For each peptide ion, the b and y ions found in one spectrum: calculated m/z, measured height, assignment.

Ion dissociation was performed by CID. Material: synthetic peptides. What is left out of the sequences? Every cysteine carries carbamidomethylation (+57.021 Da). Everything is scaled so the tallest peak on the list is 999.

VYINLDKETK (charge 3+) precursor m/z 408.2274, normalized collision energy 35
480.772: 999 "y8^2+"
562.303: 549 "y9^2+"
263.139: 120 "b2"
248.160: 70 "y2"
488.261: 30 "b8^2+"
424.230: 20 "y7^2+"

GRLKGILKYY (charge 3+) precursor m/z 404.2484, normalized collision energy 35
433.800: 999 "b8^2+"
455.309: 978 "b4"
586.324: 872 "y4"
515.332: 850 "b9^2+"
345.145: 531 "y2"
182.081: 319 "y1"
313.211: 298 "b6^2+"
327.214: 298 "b3"
350.207: 255 "y5^2+"
473.239: 255 "y3"
214.130: 191 "b2"
512.330: 191 "b5"
738.498: 191 "b7"
756.429: 191 "y6"
228.158: 149 "b4^2+"
369.753: 149 "b7^2+"
378.718: 128 "y6^2+"
256.669: 106 "b5^2+"
442.766: 106 "y7^2+"
499.308: 106 "y8^2+"
625.414: 85 "b6"
293.665: 64 "y4^2+"
699.408: 42 "y5"
577.358: 21 "y9^2+"

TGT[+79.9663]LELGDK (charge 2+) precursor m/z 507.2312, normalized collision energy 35
561.288: 999 "y5"
432.245: 689 "y4"
674.372: 589 "y6"
319.161: 490 "y3"
855.386: 240 "y7"
340.090: 220 "b3"
582.217: 180 "b5"
159.076: 120 "b2"
867.350: 100 "b8"
337.690: 90 "y6^2+"
428.197: 90 "y7^2+"
912.407: 90 "y8"
262.140: 80 "y2"
453.174: 50 "b4"
695.301: 50 "b6"
147.113: 30 "y1"
456.707: 30 "y8^2+"
216.626: 20 "y4^2+"
752.323: 20 "b7"

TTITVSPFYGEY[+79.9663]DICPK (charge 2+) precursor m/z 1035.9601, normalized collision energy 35
1555.617: 999 "y12"
1468.585: 989 "y11"
1061.401: 360 "y8"
878.370: 300 "y14^2+"
778.312: 220 "y12^2+"
934.912: 180 "y15^2+"
1224.464: 160 "y9"
734.796: 150 "y11^2+"
1004.379: 130 "y7"
1371.533: 130 "y10"
404.196: 110 "y3"
875.337: 80 "y6"
1010.519: 70 "b9"
1654.686: 70 "y13"
516.303: 60 "b5"
1667.724: 60 "b14"
1827.755: 60 "b15"
603.335: 50 "b6"
985.436: 50 "y16^2+"
517.280: 40 "y4"
1554.640: 40 "b13"
417.234: 30 "b4"
531.204: 30 "y8^2+"
686.270: 30 "y10^2+"
847.456: 30 "b8"
1755.734: 30 "y14"
632.307: 20 "y5"
827.847: 20 "y13^2+"
1067.541: 20 "b10"
1196.583: 20 "b11"
1439.613: 20 "b12"
700.388: 10 "b7"

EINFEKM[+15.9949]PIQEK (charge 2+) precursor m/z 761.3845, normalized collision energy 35
614.351: 999 "y5"
696.863: 999 "y11^2+"
640.321: 710 "y10^2+"
633.288: 631 "b5"
889.481: 631 "y7"
1018.524: 368 "y8"
908.418: 237 "b7"
1165.592: 237 "y9"
1118.555: 210 "b9"
688.332: 184 "b11^2+"
404.214: 158 "y3"
583.300: 158 "y9^2+"
1246.614: 158 "b10"
357.177: 131 "b3"
504.245: 131 "b4"
1279.635: 131 "y10"
1375.656: 131 "b11"
276.155: 105 "y2"
623.810: 105 "b10^2+"
517.298: 53 "y4"
503.239: 26 "b8^2+"
509.766: 26 "y8^2+"
559.781: 26 "b9^2+"
1005.471: 26 "b8"

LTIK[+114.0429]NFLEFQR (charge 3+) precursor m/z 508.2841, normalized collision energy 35
654.857: 999 "y9^2+"
579.289: 420 "y4"
450.246: 240 "y3"
598.315: 130 "y8^2+"
472.782: 100 "b7^2+"
215.139: 90 "b2"
692.373: 90 "y5"
537.303: 70 "b8^2+"
705.380: 70 "y10^2+"
416.240: 60 "b6^2+"
346.690: 40 "y5^2+"
831.472: 40 "b6"
303.178: 30 "y2"
477.246: 30 "y7^2+"
175.119: 20 "y1"
420.224: 20 "y6^2+"
570.361: 20 "b4"
684.404: 20 "b5"
944.556: 10 "b7"

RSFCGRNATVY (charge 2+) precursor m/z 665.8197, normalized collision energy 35
575.283: 999 "b10^2+"
525.749: 450 "b9^2+"
1174.531: 370 "y10"
382.685: 270 "b6^2+"
551.240: 260 "b4"
439.706: 230 "b7^2+"
391.209: 220 "b3"
1087.499: 170 "y9"
544.253: 140 "y9^2+"
475.225: 110 "b8^2+"
608.261: 110 "b5"
567.277: 100 "y5"
780.400: 100 "y7"
281.150: 80 "y2"
764.362: 80 "b6"
244.140: 70 "b2"
940.431: 70 "y8"
723.378: 50 "y6"
587.769: 20 "y10^2+"
1050.490: 20 "b9"

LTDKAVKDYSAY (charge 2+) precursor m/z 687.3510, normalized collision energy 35
628.366: 999 "b6"
596.814: 909 "b11^2+"
916.441: 729 "y8"
746.336: 659 "y6"
845.404: 539 "y7"
529.298: 370 "b5"
580.285: 330 "y10^2+"
522.772: 290 "y9^2+"
1034.552: 260 "b9"
630.809: 240 "y11^2+"
458.261: 220 "b4"
871.488: 190 "b8"
1121.584: 180 "b10"
756.461: 170 "b7"
1044.536: 160 "y9"
561.295: 150 "b10^2+"
253.118: 130 "y2"
1159.563: 130 "y10"
503.214: 100 "y4"
1192.621: 100 "b11"
517.779: 80 "b9^2+"
330.166: 60 "b3"
340.150: 60 "y3"
618.241: 60 "y5"
215.139: 40 "b2"
436.248: 20 "b8^2+"

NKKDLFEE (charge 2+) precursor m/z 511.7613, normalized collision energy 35
438.235: 999 "b7^2+"
780.377: 925 "y6"
746.420: 823 "b6"
599.351: 793 "b5"
424.171: 588 "y3"
454.740: 529 "y7^2+"
277.103: 411 "y2"
875.462: 397 "b7"
486.267: 338 "b4"
652.282: 250 "y5"
243.145: 132 "b2"
537.255: 103 "y4"
373.713: 88 "b6^2+"
390.692: 88 "y6^2+"
148.060: 59 "y1"
243.637: 44 "b4^2+"
371.240: 44 "b3"
908.472: 44 "y7"